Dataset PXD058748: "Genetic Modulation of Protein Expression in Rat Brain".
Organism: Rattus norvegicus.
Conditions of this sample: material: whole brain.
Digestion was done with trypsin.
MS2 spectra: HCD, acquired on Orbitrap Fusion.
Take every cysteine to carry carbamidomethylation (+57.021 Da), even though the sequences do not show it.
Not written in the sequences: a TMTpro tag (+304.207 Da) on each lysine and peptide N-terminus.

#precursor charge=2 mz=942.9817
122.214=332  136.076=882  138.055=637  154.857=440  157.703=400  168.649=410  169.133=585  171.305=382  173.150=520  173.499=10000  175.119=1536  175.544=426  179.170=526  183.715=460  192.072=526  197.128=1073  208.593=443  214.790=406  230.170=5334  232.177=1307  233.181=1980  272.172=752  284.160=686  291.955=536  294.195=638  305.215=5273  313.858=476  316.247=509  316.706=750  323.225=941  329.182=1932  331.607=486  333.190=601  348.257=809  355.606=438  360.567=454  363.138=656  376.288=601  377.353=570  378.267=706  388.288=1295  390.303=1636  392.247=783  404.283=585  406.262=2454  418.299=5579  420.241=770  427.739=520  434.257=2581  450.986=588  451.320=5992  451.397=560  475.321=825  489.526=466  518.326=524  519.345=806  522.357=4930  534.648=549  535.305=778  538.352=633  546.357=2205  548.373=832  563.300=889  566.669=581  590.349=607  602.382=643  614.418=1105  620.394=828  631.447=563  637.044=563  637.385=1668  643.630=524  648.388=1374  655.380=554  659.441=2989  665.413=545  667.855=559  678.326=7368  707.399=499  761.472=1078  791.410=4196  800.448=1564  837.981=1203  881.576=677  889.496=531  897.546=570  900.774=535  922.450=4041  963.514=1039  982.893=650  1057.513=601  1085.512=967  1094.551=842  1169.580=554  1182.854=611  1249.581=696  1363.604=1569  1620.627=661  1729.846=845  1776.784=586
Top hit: EEDIMYYDAK
Reliability: very high, 99%
Alternative assignments: none in contention
Bonds covered: 9 of 9
Protein: Voltage-dependent calcium channel subunit alpha-2/delta-2 (Cacna2d2, Q8CFG6)
Order taken from the database: none
Peaks accounted for: b3 = 678.326 | y1 = 451.320 | cleaved tag = 305.215 | y2 = 522.357 | b4 = 791.410 | b5 = 922.450 | b1 = 434.257 | a1 = 406.262 | y3 = 637.385 | b8 = 1363.604 | y4 = 800.448 | y5 = 963.514 | b6 = 1085.512 | b2 = 563.300 | Imm-Y = 136.076 | y6 = 1094.551 | a2 = 535.305 | a6 = 1057.513